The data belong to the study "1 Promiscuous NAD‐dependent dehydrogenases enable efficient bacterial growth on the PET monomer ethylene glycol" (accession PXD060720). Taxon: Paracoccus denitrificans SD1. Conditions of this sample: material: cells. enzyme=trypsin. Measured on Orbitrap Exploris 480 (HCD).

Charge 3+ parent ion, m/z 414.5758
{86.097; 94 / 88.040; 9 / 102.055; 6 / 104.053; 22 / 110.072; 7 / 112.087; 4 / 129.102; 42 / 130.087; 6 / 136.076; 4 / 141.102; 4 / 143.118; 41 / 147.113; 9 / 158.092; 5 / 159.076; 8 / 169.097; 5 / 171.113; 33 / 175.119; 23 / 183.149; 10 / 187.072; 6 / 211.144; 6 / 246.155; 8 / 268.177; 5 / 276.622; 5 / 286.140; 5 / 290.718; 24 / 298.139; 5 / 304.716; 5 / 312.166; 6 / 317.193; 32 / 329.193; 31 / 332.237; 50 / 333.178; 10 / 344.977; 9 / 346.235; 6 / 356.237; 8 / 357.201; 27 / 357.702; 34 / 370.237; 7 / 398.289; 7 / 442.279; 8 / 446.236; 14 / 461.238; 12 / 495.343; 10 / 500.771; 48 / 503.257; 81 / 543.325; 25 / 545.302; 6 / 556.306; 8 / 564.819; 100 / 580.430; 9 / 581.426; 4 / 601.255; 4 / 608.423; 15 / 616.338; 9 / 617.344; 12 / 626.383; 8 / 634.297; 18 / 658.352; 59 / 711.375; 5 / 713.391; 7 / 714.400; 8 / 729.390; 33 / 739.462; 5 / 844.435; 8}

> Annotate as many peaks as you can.
175.12 = y1, 246.16 = y2, 317.19 = y3, 446.24 = y4, 503.26 = y5, 634.30 = y6, 844.44 = y8, 500.77 = y9^2+, 564.82 = y10^2+, 398.29 = b3, 495.34 = b4, 608.42 = b5, 304.72 = b5^2+, 739.46 = b6, 370.24 = b6^2+, 158.09 = y1-NH3, 556.31 = y10-NH3^2+, 580.43 = a5, 159.08 = int(GE-CO), 183.15 = int(PL-CO), 187.07 = int(GE), 211.14 = int(PL), 86.10 = immonium L/I, 102.06 = immonium E, 104.05 = immonium M, 112.09 = immonium R-NH3

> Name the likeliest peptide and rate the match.
LKRPLMGEAAR
Confidence: confident

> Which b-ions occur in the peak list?
b3, b4, b5 and b6.

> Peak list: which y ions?
y1, y2, y3, y4, y5, y6, y8, y9 and y10.

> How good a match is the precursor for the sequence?
The calculated m/z comes out at 414.5764, for an error of -1.5 ppm.

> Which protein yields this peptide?
UDP-N-acetylmuramoyl-L-alanyl-D-glutamate--2,6-diaminopimelate ligase (murE, A1AZK4), residues 386 to 396.